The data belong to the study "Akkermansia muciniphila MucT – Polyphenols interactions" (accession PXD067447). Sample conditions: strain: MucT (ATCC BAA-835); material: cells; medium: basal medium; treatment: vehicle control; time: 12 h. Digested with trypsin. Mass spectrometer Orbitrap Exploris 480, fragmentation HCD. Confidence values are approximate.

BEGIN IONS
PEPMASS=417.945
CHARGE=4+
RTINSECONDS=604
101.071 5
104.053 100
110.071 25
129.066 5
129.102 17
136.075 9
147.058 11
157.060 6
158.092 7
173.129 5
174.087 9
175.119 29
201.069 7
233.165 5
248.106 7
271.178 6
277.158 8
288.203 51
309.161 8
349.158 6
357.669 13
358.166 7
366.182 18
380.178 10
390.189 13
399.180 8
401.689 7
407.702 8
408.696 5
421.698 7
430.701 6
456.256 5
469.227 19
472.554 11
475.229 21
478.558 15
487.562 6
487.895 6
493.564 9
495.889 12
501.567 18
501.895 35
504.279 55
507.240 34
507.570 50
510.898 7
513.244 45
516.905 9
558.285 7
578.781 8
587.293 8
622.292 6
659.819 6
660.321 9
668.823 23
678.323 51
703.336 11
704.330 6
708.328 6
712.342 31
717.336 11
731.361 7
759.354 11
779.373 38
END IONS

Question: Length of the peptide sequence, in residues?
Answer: It contains 13 residues.

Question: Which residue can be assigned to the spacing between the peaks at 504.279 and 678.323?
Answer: Difference 174.044, in line with cysteine (C) with propionamide (residue mass 174.046).

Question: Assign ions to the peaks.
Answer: 175.12 is y1, 288.20 is y2, 504.28 is y4, 678.32 is y5, 779.37 is y6, 390.19 is y6²⁺, 587.29 is y9²⁺, 668.82 is y10²⁺, 712.34 is y11²⁺, 475.23 is y11³⁺, 513.24 is y12³⁺, 158.09 is y1-NH3, 271.18 is y2-NH3, 578.78 is y9-NH3²⁺, 659.82 is y10-H2O²⁺, 703.34 is y11-H2O²⁺, 104.05 is M immonium, 110.07 is H immonium, 136.08 is Y immonium, 660.32 is y10-H2O²⁺ iso1

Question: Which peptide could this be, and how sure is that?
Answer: MNSYRTHTC[+71.0371]SELR (prob. 0.90)